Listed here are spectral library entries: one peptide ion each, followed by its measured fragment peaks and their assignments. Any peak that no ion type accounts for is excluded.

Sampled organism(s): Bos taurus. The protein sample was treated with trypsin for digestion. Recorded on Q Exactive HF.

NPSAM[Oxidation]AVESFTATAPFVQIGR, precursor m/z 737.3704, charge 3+
```text
175.120 ... 4 = y1
195.079 ... 3 = b2-NH3
235.109 ... 10 = int(SF)
256.130 ... 12 = int(PSA)
408.741 ... 12 = y7++
473.284 ... 6 = y4
517.215 ... 5 = b5
572.351 ... 8 = y5
687.317 ... 10 = b7
719.412 ... 16 = y6
816.475 ... 100 = y7
885.386 ... 8 = b9-H2O
887.518 ... 12 = y8
903.393 ... 7 = b9
988.571 ... 11 = y9
1050.477 ... 7 = b10
1059.585 ... 7 = y10
```
ID confidence: confident

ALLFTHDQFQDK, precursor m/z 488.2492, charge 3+
```text
101.071 ... 4 = imm Q
110.071 ... 16 = imm H
120.081 ... 33 = imm F
129.102 ... 23 = y1-H2O
130.086 ... 8 = y1-NH3
147.113 ... 20 = y1
157.133 ... 100 = a2
185.128 ... 34 = b2
187.087 ... 8 = y3-NH3++
233.165 ... 24 = int(LF-CO)
239.114 ... 6 = int(TH)
261.159 ... 11 = int(LF)
262.138 ... 16 = y2
459.210 ... 40 = y7++
509.732 ... 29 = y8++
537.264 ... 6 = y4
574.261 ... 6 = y9-H2O++
583.264 ... 26 = y9++
630.804 ... 8 = y10-H2O++
631.304 ... 10 = y10-H2O++ 13C
639.807 ... 35 = y10++
648.305 ... 4 = y5-NH3
665.325 ... 5 = y5
780.353 ... 20 = y6
917.410 ... 13 = y7
1018.453 ... 10 = y8
```
ID confidence: confident

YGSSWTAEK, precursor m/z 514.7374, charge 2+
```text
74.061 ... 3 = imm T
84.045 ... 5 = imm E-H2O
84.081 ... 15 = imm K-NH3
102.055 ... 8 = imm E
129.102 ... 20 = y1-H2O
130.087 ... 8 = y1-NH3
136.076 ... 100 = imm Y
145.097 ... 4 = int(TA-CO)
147.113 ... 20 = y1
159.091 ... 3 = imm W
173.091 ... 5 = int(TA)
175.071 ... 3 = int(SS)
193.097 ... 11 = a2
221.092 ... 21 = b2
258.146 ... 4 = y2-H2O
274.121 ... 7 = int(SW)
276.156 ... 3 = y2
308.120 ... 3 = b3
347.192 ... 7 = y3
448.239 ... 9 = y4
505.734 ... 3 = precursor-H2O++
506.229 ... 3 = precursor-NH3++
634.320 ... 6 = y5
721.351 ... 6 = y6
808.380 ... 13 = y7
847.398 ... 3 = y8-H2O
865.407 ... 19 = y8
```
ID confidence: confident